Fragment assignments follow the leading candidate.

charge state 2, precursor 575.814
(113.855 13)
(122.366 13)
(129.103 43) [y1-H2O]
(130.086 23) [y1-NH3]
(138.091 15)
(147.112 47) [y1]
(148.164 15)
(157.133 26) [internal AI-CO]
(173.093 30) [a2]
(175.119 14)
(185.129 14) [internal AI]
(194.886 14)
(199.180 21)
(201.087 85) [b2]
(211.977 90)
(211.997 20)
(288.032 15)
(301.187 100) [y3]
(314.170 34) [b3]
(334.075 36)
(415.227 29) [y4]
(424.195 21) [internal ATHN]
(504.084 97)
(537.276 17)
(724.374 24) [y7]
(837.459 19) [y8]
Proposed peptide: EAIIATHNPGK
Confidence: 99%
Mods: none
Molecular formula: C50H83N15O16
Explained intensity: 57%
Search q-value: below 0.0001
Protein: dITP/XTP pyrophosphatase (ysnA, P94558)
Taxon: Bacillus subtilis
Order not fixed by the main ion series: E1-A2, A5-H7, P9-G10

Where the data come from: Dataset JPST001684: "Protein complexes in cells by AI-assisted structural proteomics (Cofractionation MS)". The biological material was derived from Bacillus subtilis subsp. subtilis str. 168. Recorded for this sample: strain: 168. The digestion used trypsin. Instrument = Q Exactive.